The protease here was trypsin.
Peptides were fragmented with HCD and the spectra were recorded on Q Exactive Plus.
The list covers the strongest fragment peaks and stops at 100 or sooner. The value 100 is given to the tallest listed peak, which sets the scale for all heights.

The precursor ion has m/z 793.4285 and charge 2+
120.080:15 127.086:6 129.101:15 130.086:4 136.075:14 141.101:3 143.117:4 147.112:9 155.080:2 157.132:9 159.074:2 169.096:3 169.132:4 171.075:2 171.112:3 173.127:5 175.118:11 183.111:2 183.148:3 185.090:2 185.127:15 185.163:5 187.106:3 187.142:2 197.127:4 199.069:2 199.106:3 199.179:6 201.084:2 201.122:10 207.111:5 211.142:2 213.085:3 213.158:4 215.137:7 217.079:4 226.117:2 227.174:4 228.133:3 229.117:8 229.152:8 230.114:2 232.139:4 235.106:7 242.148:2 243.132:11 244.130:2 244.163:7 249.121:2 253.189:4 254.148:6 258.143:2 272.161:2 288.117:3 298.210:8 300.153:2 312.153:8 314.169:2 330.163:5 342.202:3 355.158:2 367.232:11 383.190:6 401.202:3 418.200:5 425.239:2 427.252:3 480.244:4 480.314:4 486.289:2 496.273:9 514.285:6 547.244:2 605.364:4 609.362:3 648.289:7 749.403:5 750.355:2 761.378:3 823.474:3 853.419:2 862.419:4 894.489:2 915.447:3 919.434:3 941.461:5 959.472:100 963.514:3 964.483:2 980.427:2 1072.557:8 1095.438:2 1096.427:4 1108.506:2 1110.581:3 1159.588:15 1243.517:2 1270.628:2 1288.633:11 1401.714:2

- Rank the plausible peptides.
  ALIESLPTITEGEGR - 99%

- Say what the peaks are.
  * 175.118 = y1
* 232.139 = y2
* 418.200 = y4
* 547.244 = y5
* 648.289 = y6
* 761.378 = y7
* 862.419 = y8
* 959.472 = y9
* 480.244 = y9^2
* 1072.557 = y10
* 1159.588 = y11
* 1288.633 = y12
* 1401.714 = y13
* 185.127 = b2
* 298.210 = b3
* 427.252 = b4
* 514.285 = b5
* 941.461 = y9-H2O
* 1270.628 = y12-H2O
* 496.273 = b5-H2O
* 609.362 = b6-H2O
* 157.132 = a2
* 486.289 = a5
* 171.112 = int. PT-CO
* 173.127 = int. SL-CO
* 183.111 = int. SL-H2O
* 183.148 = int. LP-CO
* 187.142 = int. TI-CO
* 197.127 = int. TI-H2O
* 199.069 = int. ES-H2O
* 199.106 = int. PT
* 199.179 = int. LI-CO
* 201.122 = int. SL
* 211.142 = int. LP
* 215.137 = int. TI
* 217.079 = int. ES
* 227.174 = int. LI
* 243.132 = int. IE
* 288.117 = int. TEG
* 312.153 = int. IES-H2O
* 330.163 = int. IES
* 401.202 = int. ITEG

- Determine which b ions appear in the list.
  b2, b3, b4 and b5.